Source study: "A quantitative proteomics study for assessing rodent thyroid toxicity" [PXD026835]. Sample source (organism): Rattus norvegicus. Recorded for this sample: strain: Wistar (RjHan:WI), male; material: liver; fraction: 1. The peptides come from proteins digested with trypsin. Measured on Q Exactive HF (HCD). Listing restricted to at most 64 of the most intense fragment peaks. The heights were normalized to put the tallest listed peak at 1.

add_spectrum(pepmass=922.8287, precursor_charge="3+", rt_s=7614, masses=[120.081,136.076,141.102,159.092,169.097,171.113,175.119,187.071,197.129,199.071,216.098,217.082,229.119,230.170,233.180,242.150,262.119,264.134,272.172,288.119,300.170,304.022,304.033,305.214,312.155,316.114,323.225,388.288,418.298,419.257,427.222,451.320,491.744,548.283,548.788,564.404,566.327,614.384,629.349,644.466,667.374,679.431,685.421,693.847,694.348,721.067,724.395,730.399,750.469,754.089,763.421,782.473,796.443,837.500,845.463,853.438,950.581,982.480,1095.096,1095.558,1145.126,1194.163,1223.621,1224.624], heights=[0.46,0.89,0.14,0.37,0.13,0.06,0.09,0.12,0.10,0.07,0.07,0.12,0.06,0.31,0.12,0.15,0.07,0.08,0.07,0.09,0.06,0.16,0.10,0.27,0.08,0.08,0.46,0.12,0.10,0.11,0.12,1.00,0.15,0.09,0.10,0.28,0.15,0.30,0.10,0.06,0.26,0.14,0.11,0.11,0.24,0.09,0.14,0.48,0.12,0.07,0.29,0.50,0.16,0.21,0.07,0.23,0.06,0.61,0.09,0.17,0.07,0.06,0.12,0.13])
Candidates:
#1 (tmtpro)-NFTGEEIQYMLWLSADLK(tmtpro) - very strong
Monoisotopic mass: 2765.4595 Da
Intensity explained: 55%
Cleavages seen: 14 of 17
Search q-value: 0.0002
Species: Rattus norvegicus
Observed mass: 2765.464 Da
Order taken from the database: Y9-W12
Labelled peaks:
- imm. F, 120.081
- imm. Y, 136.076
- imm. W, 159.092
- internal GE, 187.071
- internal DL, 229.119
- internal IQ, 242.150
- internal TGE, 288.119
- internal LW, 300.170
- cleaved tag, 305.214
- internal GEE, 316.114
- b1, 419.257
- y1, 451.320
- y2, 564.404
- b2, 566.327
- b3, 667.374
- y3, 679.431
- b4, 724.395
- y4, 750.469
- y10-H2O 2+, 763.421
- y5, 837.500
- b5, 853.438
- y6, 950.581
- b6, 982.480
- b7, 1095.558
- b8, 1223.621
- b8 isotope, 1224.624